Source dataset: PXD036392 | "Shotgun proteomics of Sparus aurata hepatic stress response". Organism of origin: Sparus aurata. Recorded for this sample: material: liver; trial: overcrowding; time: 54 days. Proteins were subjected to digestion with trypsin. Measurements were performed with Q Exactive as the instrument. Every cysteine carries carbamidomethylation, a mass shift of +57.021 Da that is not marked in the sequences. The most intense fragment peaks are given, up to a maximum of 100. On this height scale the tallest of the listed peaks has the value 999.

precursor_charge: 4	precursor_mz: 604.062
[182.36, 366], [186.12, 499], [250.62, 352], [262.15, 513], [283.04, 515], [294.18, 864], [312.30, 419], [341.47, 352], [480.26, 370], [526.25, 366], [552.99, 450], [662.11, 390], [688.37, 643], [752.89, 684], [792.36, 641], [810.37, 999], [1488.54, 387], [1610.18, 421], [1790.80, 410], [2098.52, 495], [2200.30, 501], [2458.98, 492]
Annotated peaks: b8 (810.37), y2 (294.18), y12²⁺ (752.89), y11²⁺ (688.37), b8-H2O (792.36), a2 (186.12), y3 (480.26)
Top candidate: NVVHASDSVEGAQREIQLWFK
Confidence in the match: 90%
Chemical formula: C107H165N31O33
Monoisotopic mass: 2412.2186 Da
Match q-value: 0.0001
Protein: Nucleoside diphosphate kinase (NME4, A0A671W9T0)
Residues: 155-175
Protein's organism: Sparus aurata
Order taken from the database: N1-S8, G11-L18, F20-K21